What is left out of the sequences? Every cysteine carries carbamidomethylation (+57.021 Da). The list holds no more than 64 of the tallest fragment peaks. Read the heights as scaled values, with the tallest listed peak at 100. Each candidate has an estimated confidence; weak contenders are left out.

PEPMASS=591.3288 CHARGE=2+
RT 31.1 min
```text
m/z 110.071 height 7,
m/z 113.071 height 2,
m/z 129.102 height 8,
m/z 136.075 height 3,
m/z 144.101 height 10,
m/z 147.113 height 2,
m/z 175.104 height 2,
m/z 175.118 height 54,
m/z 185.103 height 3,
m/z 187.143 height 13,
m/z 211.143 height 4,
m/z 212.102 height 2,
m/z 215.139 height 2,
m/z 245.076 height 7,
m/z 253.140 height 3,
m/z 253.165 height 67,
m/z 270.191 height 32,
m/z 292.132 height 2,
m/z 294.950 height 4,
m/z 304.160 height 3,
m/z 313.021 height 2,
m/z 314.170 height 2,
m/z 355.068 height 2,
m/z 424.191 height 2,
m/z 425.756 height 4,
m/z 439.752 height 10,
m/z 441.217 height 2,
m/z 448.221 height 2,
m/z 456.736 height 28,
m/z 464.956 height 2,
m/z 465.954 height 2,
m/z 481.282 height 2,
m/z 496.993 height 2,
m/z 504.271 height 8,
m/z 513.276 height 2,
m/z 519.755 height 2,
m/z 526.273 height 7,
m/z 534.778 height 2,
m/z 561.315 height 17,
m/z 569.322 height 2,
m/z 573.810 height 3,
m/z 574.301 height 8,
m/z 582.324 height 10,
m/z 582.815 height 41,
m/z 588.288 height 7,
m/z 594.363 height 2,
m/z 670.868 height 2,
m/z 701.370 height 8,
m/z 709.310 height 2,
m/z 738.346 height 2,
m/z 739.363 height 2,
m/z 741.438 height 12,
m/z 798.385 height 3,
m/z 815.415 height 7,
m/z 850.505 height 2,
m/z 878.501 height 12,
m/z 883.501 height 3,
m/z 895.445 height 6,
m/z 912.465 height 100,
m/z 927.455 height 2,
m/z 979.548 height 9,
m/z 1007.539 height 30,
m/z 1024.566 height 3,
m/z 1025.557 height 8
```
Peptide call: LRPNLFHER
Reliability: near certain
PTMs: none
Molecular formula: C53H84N18O13
Calculated mass: 1180.6465 Da
Bond coverage: 7 of 8
Protein: Thioredoxin domain-containing protein 3 (NME8, Q8N427)
Species: Homo sapiens
Precursor neutral mass: 1180.643 Da
Residues whose order the peaks leave open: L1-R2
Assigned peaks:
- y7, 912.465
- b2-NH3, 253.165
- y1, 175.118
- parent-NH3++, 582.815
- b2, 270.191
- b8, 1007.539
- y7++, 456.736
- b6, 741.438
- b7, 878.501
- parent-H2O++, 582.324
- b7++, 439.752
- a8, 979.548
- b8++, 504.271
- y5, 701.370
- y8-NH3++, 526.273
- y6, 815.415
- y4, 588.288
- imm H, 110.071
- y7-NH3, 895.445
- y6-NH3, 798.385
- y2, 304.160
- int(PN), 212.102
- a7, 850.505
- y7-NH3++, 448.221
- y3, 441.217
- b4, 481.282
- b5, 594.363
- y3-NH3, 424.191

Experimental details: The sample was sourced from Homo sapiens. Fragmentation was carried out by HCD.